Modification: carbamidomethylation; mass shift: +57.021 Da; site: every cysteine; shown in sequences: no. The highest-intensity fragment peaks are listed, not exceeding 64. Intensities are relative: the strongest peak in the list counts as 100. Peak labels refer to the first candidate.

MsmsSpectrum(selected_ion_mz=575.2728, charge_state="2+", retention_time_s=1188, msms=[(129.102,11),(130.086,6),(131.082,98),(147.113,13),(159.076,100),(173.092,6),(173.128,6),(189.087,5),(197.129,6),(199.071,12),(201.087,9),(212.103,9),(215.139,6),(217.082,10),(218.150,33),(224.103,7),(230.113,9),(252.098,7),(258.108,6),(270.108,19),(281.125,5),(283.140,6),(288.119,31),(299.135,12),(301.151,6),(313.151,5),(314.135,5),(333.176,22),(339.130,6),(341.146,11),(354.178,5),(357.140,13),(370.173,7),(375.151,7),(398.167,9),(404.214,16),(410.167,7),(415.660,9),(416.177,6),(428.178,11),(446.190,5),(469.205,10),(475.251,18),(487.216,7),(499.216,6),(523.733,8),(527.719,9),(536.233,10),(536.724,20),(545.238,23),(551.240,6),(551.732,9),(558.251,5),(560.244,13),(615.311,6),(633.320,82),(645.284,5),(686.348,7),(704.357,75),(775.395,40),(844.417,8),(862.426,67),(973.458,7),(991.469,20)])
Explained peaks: 147.113: y1 +K, 218.150: y2 +A, 333.176: y3 +D, 404.214: y4 +A, 475.251: y5 +A, 633.320: y7 +GT, 704.357: y8 +A, 775.395: y9 +A, 862.426: y10 +S, 991.469: y11 +E, 159.076: b2 +SA, 288.119: b3 +E, 375.151: b4 +S, 446.190: b5 +A, 129.102: y1-H2O, 130.086: y1-NH3, 615.311: y7-H2O, 686.348: y8-H2O, 844.417: y10-H2O, 973.458: y11-H2O, 270.108: b3-H2O, 357.140: b4-H2O, 428.178: b5-H2O, 499.216: b6-H2O, 131.082: a2, 173.092: TA internal, 189.087: ES-CO internal, 199.071: ES-H2O internal, 201.087: AE internal, 212.103: SAA-H2O internal, 217.082: ES internal, 230.113: SAA internal, 258.108: AAD internal, 301.151: AAGT internal
Proposed peptides:
  SAESAAGTAADAK, 0.99
Mods: none; Calculated monoisotopic mass: 1148.5309 Da; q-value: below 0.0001; Neutral mass: 1148.531 Da; Residues the ladder does not order: S1-A2, G7-T8

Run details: The sample originates from Trichoplusia ni. Experimental condition: strain: High Five cells; material: purified recombinant human UBR4/KCMF1/CALM1 complex with copurified insect proteins; extract: HisTrap affinity and size-exclusion purification. The enzyme used for digestion was trypsin. The peptide ions were fragmented by HCD; the mass spectrometer was Orbitrap Exploris 480.